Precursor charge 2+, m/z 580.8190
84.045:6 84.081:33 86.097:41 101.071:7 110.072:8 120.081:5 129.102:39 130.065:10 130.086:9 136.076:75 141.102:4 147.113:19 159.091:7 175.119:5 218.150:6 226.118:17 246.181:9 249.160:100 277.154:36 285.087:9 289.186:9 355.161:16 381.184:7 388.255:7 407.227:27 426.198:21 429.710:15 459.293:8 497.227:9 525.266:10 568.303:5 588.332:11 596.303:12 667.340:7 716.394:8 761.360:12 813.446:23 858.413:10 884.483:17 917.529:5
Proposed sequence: YIAPQEAVAAK
Confidence: 0.99
Modified residues: none | Molecular formula: C53H85N13O16 | Share of listed intensity explained: 82%
What each peak is:
* 249.160 = a(2)
* 136.076 = imm(Y)
* 86.097 = imm(L/I)
* 129.102 = y(1)-H2O
* 277.154 = b(2)
* 84.081 = imm(K-NH3)
* 407.227 = y(8) 2+
* 813.446 = y(8)
* 426.198 = APQE internal
* 147.113 = y(1)
* 226.118 = PQ internal
* 884.483 = y(9)
* 355.161 = PQE internal
* 596.303 = PQEAVA internal
* 588.332 = y(6)
* 525.266 = PQEAV internal
* 130.086 = y(1)-NH3
* 289.186 = y(3)
* 716.394 = y(7)
* 459.293 = y(5)
* 388.255 = y(4)
* 101.071 = imm(Q)
* 84.045 = imm(E-H2O)
* 218.150 = y(2)

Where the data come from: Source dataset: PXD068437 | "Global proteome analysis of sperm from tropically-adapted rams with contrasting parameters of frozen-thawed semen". The specimen is from Ovis aries. Sample conditions: strain: hair sheep. Proteolysis: trypsin. Instrument of acquisition: Q Exactive Plus.